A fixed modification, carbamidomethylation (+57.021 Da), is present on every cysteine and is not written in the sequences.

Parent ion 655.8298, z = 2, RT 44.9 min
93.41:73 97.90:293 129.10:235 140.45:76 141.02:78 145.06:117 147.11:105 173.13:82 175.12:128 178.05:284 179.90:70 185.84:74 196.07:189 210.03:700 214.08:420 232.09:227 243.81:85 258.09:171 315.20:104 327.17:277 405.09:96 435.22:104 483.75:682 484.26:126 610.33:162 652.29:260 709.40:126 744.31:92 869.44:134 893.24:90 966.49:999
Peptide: GSSLPCVASHPAK (confidence 99%)
Modifications: only the fixed ones; Chemical formula: C55H91N17O18S; Calculated mass: 1309.6449 Da; Error: +0.1 ppm; Share of listed intensity explained: 62%; Backbone bonds with an ion: 8 of 12; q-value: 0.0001; Neutral mass: 1309.645 Da; Residues the ladder does not order: G1-S2, A8-H10, P11-A12
Fragment ions:
129.10 y1-H2O
145.06 b2
147.11 y1
214.08 b3-H2O
232.09 b3
258.09 PC internal
315.20 y3
327.17 b4-H2O
435.22 y8^2
483.75 y9^2
610.33 y6
652.29 PCVASH internal
709.40 y7
869.44 y8
966.49 y9

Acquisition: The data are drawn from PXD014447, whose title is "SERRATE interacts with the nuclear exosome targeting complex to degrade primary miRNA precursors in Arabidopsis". The sample analysed here came from Arabidopsis thaliana. enzyme=trypsin. For these measurements the instrument was Q Exactive.